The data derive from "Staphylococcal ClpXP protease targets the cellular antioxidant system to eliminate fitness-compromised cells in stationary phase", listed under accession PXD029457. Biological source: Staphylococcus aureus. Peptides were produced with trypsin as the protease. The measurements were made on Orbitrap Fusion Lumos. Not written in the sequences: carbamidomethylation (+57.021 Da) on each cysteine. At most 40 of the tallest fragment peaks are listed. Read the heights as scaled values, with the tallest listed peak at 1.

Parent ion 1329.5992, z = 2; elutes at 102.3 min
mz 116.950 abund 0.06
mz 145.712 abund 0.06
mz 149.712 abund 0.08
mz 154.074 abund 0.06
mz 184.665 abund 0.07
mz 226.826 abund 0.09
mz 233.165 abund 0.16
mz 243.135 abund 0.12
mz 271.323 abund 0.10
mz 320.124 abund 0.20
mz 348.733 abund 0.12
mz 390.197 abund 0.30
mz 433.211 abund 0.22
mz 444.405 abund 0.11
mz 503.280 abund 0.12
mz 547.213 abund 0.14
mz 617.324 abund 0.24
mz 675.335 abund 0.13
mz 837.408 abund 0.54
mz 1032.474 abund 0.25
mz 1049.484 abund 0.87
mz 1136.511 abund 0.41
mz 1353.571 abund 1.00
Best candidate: LFGDLEADTETIGCSPDGYNINEK - 90%
Modified residues: only the fixed ones
Molecular formula: C113H172N28O44S
Matched intensity: 86%
Bond coverage: 9 of 23
Source protein: Phosphoglucosamine mutase (glmM, P65704)
Precursor neutral mass: 2657.184 Da
Fragment assignments:
390.197 y3 +NEK
503.280 y4 +I
617.324 y5 +N
837.408 y7 +GY
1049.484 y9 +PD
1136.511 y10 +S
1353.571 y12 +GC
433.211 b4
675.335 b6 +LE
1032.474 y9-NH3
233.165 a2
243.135 LE internal
320.124 FGD internal
547.213 PDGYN internal